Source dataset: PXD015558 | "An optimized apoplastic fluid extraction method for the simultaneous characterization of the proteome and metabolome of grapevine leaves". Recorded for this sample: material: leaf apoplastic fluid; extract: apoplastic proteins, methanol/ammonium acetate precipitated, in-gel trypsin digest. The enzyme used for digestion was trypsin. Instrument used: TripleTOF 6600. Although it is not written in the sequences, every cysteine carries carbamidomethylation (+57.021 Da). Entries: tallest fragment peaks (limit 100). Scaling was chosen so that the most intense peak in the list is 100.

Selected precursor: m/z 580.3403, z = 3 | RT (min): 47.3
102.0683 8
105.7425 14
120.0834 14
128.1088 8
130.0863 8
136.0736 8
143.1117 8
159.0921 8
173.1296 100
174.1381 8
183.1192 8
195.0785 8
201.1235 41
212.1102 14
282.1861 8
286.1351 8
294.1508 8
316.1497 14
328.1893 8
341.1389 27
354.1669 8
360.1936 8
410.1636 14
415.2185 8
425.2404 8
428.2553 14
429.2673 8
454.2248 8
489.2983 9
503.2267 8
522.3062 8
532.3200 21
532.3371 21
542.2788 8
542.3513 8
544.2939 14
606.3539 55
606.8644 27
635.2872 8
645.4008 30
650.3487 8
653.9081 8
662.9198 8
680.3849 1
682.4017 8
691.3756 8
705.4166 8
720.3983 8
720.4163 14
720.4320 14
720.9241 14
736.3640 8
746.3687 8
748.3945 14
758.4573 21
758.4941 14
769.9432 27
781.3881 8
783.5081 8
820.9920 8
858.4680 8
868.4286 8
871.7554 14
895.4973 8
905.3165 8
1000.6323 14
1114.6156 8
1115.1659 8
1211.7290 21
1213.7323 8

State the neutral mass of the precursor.
1737.999 Da [(m/z − 1.00728) × 3].

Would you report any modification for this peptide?
None.

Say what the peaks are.
m/z 173.1296: a2
m/z 606.3539: y11^2
m/z 201.1235: b2
m/z 645.4008: y6
m/z 606.8644: y11^2 iso1
m/z 769.9432: y14^2
m/z 532.3200: y5
m/z 1211.7290: y11
m/z 316.1497: int TVD
m/z 428.2553: y4-NH3
m/z 720.4163: y13^2
m/z 720.9241: y13^2 iso1
m/z 758.4941: y7
m/z 1000.6323: y9
m/z 183.1192: b2-H2O
m/z 282.1861: b3-H2O
m/z 328.1893: int VDL
m/z 415.2185: b4
m/z 425.2404: int VDLP
m/z 454.2248: int LPNE
m/z 653.9081: y12-H2O^2
m/z 662.9198: y12^2
m/z 868.4286: b8
m/z 1114.6156: y10

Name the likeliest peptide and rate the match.
VTVDLPNELLISAAKR
How sure: 99%

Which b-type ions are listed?
b2, b4 and b8.

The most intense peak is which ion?
m/z 173.1296 is identified as a2, representing the first 2 residues (VT), charge 1+, minus CO.